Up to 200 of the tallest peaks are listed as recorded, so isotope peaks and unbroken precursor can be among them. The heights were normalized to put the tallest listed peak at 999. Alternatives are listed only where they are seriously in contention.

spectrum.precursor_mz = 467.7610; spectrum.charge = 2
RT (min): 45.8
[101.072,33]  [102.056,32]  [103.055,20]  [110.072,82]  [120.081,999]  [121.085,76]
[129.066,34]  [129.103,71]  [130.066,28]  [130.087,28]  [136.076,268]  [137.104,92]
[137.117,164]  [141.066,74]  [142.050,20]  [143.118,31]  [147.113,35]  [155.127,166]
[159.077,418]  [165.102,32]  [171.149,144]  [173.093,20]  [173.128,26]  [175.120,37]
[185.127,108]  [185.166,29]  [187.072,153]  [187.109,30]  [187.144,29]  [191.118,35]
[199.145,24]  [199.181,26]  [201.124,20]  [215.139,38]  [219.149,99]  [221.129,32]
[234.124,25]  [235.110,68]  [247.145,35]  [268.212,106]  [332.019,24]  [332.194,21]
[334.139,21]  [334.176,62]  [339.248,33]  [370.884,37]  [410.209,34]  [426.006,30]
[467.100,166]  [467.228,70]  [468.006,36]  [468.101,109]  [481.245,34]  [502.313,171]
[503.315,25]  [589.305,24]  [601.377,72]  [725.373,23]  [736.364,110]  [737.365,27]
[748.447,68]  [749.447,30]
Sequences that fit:
1. DAFVYAIK(+8) [0.99]
PTMs: a heavy SILAC label on K8
Molecular formula: C39[13C]6H67N7[15N]2O12
Explained intensity: 64%
From protein: Transmembrane 9 superfamily member 3 (TM9SF3, Q9HD45)
Observed mass: 933.507 Da
Order not fixed by the main ion series: D1-A2
Annotated peaks: 120.081 -> immonium F; 121.085 -> immonium F 13C; 136.076 -> immonium Y; 137.117 -> y1-H2O; 155.127 -> y1; 159.077 -> a2; 185.127 -> int. AI; 187.072 -> b2; 219.149 -> int. FV-CO; 235.110 -> int. YA; 247.145 -> int. FV; 268.212 -> y2; 334.139 -> b3; 334.176 -> int. VYA; 339.248 -> y3; 410.209 -> int. FVY; 481.245 -> int. AFVY; 502.313 -> y4; 503.315 -> y4 13C; 601.377 -> y5; 748.447 -> y6; 749.447 -> y6 13C

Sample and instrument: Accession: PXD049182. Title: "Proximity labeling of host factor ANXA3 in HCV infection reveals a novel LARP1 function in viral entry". Conditions of this sample: organism: Homo sapiens; hepatitis C virus; strain: Huh7.5; material: cell lysate streptavidin pull-down; extract: biotinylated proteins, streptavidin enrichment, in-gel trypsin digest. Enzyme: trypsin. The spectra come from Q Exactive, and fragmentation was by HCD.